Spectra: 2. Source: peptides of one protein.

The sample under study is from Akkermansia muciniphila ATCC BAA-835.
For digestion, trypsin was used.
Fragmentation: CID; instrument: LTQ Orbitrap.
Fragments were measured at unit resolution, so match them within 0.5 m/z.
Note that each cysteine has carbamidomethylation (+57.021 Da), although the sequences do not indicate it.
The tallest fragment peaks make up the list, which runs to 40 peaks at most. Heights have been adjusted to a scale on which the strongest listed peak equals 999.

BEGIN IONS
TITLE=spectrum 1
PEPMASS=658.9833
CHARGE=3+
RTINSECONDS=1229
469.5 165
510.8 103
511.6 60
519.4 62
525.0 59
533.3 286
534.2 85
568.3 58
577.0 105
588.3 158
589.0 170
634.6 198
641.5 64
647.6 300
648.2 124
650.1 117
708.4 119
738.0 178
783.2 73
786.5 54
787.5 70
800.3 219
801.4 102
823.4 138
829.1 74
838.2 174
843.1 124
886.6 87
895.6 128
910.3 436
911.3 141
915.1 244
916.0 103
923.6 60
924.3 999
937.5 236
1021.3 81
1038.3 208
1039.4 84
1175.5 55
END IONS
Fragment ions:
708.4 → y7
823.4 → y8 +D
910.3 → y9 +S
1038.3 → y10 +Q
1175.5 → y11 +H
588.3 → y11++
738.0 → y13++ +WL
787.5 → y14++ +V
838.2 → y15++ +T
895.6 → y16++ +D
924.3 → y17++ +G
800.3 → b7
937.5 → b8 +H
469.5 → b8++
533.3 → b9++ +Q
577.0 → b10++ +S
634.6 → b11++ +D
786.5 → b14++ +GSC
843.1 → b15++ +I
510.8 → y10-H2O++
783.2 → b7-NH3
886.6 → b16++ or y16-H2O++
915.1 → b17++ or y17-H2O++
801.4 → b7 M+1
911.3 → y9 M+1
1039.4 → y10 M+1
Call: KGDTVWLHQSDGSCISGK [0.99]

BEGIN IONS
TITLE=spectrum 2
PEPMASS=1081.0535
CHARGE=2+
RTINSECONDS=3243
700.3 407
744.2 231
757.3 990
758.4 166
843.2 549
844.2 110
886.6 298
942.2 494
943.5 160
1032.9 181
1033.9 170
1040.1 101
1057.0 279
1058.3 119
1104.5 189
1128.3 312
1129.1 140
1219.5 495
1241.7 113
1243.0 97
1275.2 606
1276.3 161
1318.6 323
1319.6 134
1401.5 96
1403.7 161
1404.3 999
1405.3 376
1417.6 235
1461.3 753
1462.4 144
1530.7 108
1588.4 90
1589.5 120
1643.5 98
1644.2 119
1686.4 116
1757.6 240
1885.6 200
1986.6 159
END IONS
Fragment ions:
700.3 → y6
757.3 → y7 +G
1104.5 → y10 +AFE
1219.5 → y11 +D
1318.6 → y12 +V
1417.6 → y13 +V
1530.7 → y14 +L
1643.5 → y15 +L
744.2 → b7
843.2 → b8 +V
942.2 → b9 +V
1128.3 → b11 +DA
1275.2 → b12 +F
1404.3 → b13 +E
1461.3 → b14 +G
1686.4 → b16 +PQ
1757.6 → b17 +A
1885.6 → b18 +Q
1986.6 → b19 +T
758.4 → y7 M+1
844.2 → b8 M+1
1276.3 → b12 M+1
1319.6 → y12 M+1
1405.3 → b13 M+1
1462.4 → b14 M+1
Call: M[Oxidation]VDGVLLVVDAFEGPQAQTR [0.99]

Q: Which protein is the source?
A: Large ribosomal subunit assembly factor BipA (bipA, B2UQ24).

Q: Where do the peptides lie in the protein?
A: MVDGVLLVVDAFEGPQAQTR (93-112), KGDTVWLHQSDGSCISGK (237-254).

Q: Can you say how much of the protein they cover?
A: 38 of 611 residues; coverage 6%.